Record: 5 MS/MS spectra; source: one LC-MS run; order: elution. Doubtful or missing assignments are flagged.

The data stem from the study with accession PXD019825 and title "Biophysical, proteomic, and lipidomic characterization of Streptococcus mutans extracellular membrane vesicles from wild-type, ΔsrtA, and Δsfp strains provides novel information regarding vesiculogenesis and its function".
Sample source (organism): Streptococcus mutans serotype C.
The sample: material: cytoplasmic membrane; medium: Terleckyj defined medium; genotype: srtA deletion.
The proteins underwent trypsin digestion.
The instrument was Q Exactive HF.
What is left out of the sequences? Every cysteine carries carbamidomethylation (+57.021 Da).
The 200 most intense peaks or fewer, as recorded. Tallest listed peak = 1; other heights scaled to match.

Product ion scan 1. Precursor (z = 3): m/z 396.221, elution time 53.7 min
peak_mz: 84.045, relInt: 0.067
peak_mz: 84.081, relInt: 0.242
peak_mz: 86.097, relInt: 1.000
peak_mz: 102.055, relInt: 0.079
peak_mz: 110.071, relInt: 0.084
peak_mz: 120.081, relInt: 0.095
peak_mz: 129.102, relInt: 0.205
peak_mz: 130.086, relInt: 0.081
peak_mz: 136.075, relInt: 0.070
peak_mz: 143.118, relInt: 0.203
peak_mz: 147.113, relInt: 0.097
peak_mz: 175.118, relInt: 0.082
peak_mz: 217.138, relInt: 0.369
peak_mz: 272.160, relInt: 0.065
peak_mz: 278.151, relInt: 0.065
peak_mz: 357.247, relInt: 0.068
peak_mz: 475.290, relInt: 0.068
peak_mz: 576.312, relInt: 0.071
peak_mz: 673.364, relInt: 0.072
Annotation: 147.113 is y1 +K; 278.151 is y2 +M; 576.312 is y6; 673.364 is y7 +P; 272.160 is b3 +ITG; 129.102 is y1-H2O; 130.086 is y1-NH3; 84.045 is immonium E-H2O; 84.081 is immonium K-NH3; 86.097 is immonium L/I; 102.055 is immonium E
Suggested sequence: ITGIEPGAGIMK
P(correct): 0.90
Monoisotopic mass: 1185.6427 Da | Share of listed intensity explained: 66% | Organism: Streptococcus mutans | Order taken from the database: I1-G3, I4-E5, G7-I10

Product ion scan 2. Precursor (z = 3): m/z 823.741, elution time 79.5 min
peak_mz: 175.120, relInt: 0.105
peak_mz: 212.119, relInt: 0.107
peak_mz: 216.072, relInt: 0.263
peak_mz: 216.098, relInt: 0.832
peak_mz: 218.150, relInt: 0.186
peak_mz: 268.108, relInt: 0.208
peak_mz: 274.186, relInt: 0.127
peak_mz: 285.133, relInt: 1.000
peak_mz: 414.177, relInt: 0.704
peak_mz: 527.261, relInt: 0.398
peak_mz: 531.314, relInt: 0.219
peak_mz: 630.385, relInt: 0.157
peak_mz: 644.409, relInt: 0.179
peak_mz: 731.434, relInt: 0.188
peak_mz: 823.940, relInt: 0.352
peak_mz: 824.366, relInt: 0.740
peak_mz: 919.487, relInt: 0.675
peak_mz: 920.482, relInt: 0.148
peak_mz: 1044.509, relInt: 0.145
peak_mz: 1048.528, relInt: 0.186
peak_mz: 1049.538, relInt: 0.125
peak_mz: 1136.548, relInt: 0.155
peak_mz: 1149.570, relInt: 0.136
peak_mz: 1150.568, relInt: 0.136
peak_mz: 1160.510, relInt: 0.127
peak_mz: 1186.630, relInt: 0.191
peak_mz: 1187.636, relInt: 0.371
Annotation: 218.150 is y2 +AK; 531.314 is y5 +AEI; 630.385 is y6 +V; 731.434 is y7 +T; 919.487 is y9 +GM; 1048.528 is y10 +E; 1149.570 is y11 +T; 285.133 is b2 +FH; 414.177 is b3 +E; 527.261 is b4 +L; 1049.538 is y10 iso1; 1150.568 is y11 iso1
Suggested sequence: FHELPKEFEYTEGMTVAEIAK
P(correct): 0.99
Monoisotopic mass: 2468.1934 Da | Share of listed intensity explained: 50% | Organism: Streptococcus mutans | Order taken from the database: F1-H2, P5-Y10, G13-M14, A17-I19, A20-K21

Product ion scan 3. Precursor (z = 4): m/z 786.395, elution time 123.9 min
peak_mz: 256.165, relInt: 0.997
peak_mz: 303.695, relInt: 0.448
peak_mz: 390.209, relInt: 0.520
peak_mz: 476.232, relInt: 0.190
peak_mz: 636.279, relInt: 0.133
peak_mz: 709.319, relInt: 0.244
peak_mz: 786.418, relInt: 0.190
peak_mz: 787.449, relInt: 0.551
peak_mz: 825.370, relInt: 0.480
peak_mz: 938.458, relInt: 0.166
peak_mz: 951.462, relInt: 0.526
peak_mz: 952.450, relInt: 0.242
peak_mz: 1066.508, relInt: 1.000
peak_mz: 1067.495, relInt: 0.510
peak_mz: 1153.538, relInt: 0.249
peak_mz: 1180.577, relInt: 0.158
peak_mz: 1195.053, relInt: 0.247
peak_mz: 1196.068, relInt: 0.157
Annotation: 390.209 is y4; 709.319 is y7 +FGD; 951.462 is y9 +NK; 476.232 is y9++; 1066.508 is y10 +D; 256.165 is b3 +GVV
Suggested sequence: GVVVAETVEQAVEAAHEMLLDNKFGDSGAR
P(correct): 0.60
Alternative assignments: anything else (0.40)

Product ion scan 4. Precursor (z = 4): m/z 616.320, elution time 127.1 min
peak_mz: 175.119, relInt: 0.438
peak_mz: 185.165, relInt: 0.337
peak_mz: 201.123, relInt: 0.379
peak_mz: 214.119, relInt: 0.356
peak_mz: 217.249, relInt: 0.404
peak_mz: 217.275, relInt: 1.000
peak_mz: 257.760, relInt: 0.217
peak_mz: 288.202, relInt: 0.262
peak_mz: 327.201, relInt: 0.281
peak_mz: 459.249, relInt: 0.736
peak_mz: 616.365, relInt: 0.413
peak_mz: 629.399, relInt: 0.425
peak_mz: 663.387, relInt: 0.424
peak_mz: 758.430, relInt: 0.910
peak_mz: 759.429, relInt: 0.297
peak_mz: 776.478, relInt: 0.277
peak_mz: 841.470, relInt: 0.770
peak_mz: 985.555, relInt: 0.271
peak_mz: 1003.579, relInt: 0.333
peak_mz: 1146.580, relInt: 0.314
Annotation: 175.119 is y1 +R; 459.249 is y3 +FH; 758.430 is y6 +SLV; 985.555 is y8 +NI; 327.201 is b3 +LVN; 185.165 is a2; 759.429 is y6 iso1
Suggested sequence: LVNVYEVLSNDACNISLVFHR
P(correct): 0.90
Monoisotopic mass: 2461.2424 Da | Share of listed intensity explained: 37% | Organism: Streptococcus mutans | Order taken from the database: L1-N3, V4-C13, N14-I15, S16-V18, F19-H20

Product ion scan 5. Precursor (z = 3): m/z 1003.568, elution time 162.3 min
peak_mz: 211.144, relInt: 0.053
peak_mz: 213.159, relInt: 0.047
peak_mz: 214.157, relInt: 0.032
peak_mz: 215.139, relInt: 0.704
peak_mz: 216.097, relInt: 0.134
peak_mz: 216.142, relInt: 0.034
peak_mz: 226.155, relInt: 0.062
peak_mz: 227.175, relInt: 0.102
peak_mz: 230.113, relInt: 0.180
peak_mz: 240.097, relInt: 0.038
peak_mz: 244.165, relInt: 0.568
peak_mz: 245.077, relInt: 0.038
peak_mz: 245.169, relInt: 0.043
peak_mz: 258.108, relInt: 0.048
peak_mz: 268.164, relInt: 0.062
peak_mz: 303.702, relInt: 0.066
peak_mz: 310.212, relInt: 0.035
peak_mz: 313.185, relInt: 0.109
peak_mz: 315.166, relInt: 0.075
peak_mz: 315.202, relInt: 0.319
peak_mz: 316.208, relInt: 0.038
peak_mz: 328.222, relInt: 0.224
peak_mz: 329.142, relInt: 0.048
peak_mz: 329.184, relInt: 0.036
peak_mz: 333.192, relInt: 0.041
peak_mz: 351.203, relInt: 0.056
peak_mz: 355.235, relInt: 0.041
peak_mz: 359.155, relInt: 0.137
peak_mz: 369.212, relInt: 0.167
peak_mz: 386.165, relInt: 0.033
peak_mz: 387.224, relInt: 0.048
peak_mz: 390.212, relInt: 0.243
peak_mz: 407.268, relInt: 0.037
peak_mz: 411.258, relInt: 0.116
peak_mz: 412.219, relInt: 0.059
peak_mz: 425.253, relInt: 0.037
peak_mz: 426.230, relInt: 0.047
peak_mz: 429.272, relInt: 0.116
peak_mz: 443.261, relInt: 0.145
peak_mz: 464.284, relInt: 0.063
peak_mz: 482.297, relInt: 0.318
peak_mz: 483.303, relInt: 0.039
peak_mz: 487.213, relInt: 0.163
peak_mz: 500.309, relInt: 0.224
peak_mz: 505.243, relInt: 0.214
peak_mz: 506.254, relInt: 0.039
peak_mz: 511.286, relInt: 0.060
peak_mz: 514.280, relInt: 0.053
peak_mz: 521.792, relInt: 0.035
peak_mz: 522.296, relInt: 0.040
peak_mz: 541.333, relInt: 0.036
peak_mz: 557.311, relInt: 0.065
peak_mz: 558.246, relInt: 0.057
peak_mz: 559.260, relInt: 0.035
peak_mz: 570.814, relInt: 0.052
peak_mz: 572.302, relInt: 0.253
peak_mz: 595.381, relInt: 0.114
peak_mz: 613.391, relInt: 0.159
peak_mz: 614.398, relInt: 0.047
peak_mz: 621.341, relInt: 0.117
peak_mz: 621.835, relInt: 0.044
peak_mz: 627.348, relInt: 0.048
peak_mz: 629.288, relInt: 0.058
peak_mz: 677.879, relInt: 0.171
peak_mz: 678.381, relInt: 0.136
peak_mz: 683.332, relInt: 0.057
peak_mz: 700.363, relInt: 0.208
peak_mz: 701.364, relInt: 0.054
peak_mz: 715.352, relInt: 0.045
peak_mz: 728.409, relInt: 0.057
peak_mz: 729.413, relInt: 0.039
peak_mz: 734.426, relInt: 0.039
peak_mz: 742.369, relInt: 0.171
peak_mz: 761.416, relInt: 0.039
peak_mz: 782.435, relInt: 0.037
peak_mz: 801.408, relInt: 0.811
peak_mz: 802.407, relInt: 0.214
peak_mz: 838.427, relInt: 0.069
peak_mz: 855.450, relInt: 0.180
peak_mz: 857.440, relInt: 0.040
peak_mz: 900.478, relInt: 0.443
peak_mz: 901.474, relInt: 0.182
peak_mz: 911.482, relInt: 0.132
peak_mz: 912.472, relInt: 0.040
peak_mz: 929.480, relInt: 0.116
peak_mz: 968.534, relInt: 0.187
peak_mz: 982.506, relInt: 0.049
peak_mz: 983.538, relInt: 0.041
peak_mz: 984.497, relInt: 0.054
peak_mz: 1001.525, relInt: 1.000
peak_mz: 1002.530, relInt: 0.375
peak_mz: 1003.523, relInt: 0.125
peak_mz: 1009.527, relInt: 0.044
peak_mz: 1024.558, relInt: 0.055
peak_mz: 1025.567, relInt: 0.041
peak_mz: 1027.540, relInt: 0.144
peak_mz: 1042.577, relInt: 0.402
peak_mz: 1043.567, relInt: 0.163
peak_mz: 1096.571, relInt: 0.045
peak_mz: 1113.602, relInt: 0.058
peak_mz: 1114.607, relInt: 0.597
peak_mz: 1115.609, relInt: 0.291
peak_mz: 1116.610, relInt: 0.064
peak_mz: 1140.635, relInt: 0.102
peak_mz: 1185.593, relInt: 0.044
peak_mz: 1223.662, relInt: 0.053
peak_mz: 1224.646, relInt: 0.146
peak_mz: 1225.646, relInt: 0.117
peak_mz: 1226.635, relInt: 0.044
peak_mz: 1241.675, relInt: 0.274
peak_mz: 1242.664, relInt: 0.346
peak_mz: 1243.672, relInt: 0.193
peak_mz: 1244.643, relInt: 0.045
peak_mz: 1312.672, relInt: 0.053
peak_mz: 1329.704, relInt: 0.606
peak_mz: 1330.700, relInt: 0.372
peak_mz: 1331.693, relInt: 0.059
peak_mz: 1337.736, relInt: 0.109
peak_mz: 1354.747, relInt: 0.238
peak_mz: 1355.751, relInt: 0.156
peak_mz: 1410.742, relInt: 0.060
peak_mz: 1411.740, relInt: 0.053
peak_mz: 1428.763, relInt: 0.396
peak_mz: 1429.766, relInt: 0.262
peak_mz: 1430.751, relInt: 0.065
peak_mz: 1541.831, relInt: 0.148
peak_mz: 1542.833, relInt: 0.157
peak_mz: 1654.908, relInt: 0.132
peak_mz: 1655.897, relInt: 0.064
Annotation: 244.165 is y2 +PK; 315.202 is y3 +A; 443.261 is y4 +Q; 572.302 is y5 +E; 700.363 is y6 +Q; 801.408 is y7 +T; 900.478 is y8 +V; 1001.525 is y9 +T; 1114.607 is y10 +L; 1242.664 is y11 +Q; 621.835 is y11++; 1329.704 is y12 +S; 1428.763 is y13 +V; 1541.831 is y14 +I; 215.139 is b2 +TL; 328.222 is b3 +L; 429.272 is b4 +T; 500.309 is b5 +A; 613.391 is b6 +L; 728.409 is b7 +D; 929.480 is b9 +SN; 1042.577 is b10 +I; 1113.602 is b11 +A; 1241.675 is b12 +Q; 1354.747 is b13 +L; 226.155 is y2-H2O; 425.253 is y4-H2O; 426.230 is y4-NH3; 683.332 is y6-NH3; 984.497 is y9-NH3; 1312.672 is y12-NH3; 1410.742 is y13-H2O; 310.212 is b3-H2O; 411.258 is b4-H2O; 482.297 is b5-H2O; 595.381 is b6-H2O; 911.482 is b9-H2O; 912.472 is b9-NH3; 1024.558 is b10-H2O; 1096.571 is b11-NH3; 1223.662 is b12-H2O; 1224.646 is b12-NH3; 1337.736 is b13-NH3; 213.159 is int(IV); 216.097 is int(SQ); 227.175 is int(LL); 240.097 is int(QE-H2O); 258.108 is int(QE); 313.185 is int(IAQ); 315.166 is int(SNI); 329.142 is int(EQA); 329.184 is int(SQL); 355.235 is int(QLL); 386.165 is int(QEQ); 216.142 is b2 iso1; 245.169 is y2 iso1; 316.208 is y3 iso1; 483.303 is b5-H2O iso1; 614.398 is b6 iso1; 701.364 is y6 iso1; 729.413 is b7 iso1; 802.407 is y7 iso1; 901.474 is y8 iso1; 1002.530 is y9 iso1; 1025.567 is b10-H2O iso1; 1115.609 is y10 iso1; 1116.610 is y10 iso2; 1225.646 is b12-NH3 iso1; 1243.672 is y11 iso1; 1330.700 is y12 iso1; 1331.693 is y12 iso2; 1355.751 is b13 iso1; 1411.740 is y13-H2O iso1; 1429.766 is y13 iso1; 1542.833 is y14 iso1
Suggested sequence: TLLTALDSNIAQLLIVSQLTVTQEQAPK
P(correct): 0.99
Monoisotopic mass: 3007.6805 Da | Share of listed intensity explained: 75% | Organism: Streptococcus mutans | Order taken from the database: T1-L2, S8-N9, P27-K28
Probably mixed in: SAAEQIDYIEELVNKYPIITIEDAMDENDWDGWK, 4+, precursor 1004.22. Ions: 230.113 is b3; 333.192 is y2; 359.155 is b4; 390.212 is y3; 487.213 is b5; 505.243 is y4